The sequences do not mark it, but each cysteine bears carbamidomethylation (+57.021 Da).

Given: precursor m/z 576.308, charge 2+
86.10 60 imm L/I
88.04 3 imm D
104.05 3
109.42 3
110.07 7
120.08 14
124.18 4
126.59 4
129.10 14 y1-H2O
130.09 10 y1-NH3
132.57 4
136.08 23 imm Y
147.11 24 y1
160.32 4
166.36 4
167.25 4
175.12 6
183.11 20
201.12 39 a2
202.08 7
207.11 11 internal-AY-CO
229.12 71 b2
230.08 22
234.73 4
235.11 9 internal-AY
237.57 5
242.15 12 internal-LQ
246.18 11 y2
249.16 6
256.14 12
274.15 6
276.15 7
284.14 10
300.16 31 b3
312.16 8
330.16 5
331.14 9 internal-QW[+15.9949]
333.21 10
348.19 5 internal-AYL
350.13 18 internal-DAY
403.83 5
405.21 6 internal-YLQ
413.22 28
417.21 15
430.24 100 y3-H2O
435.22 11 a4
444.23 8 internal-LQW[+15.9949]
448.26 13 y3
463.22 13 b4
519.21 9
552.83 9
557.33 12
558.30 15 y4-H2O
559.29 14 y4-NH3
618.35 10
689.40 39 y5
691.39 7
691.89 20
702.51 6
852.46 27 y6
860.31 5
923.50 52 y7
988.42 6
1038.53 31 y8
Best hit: LDAYLQW[+15.9949]VK (confidence 0.90)
Elemental formula: C55H82N12O15
Calculated mass: 1150.6023 Da
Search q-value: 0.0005

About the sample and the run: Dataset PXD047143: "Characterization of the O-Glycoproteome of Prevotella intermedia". The analysed material came from Prevotella intermedia ATCC 25611 = DSM 20706. Sample details: strain: ATCC 25611. Proteins were digested with trypsin. Spectra from Orbitrap Fusion Lumos.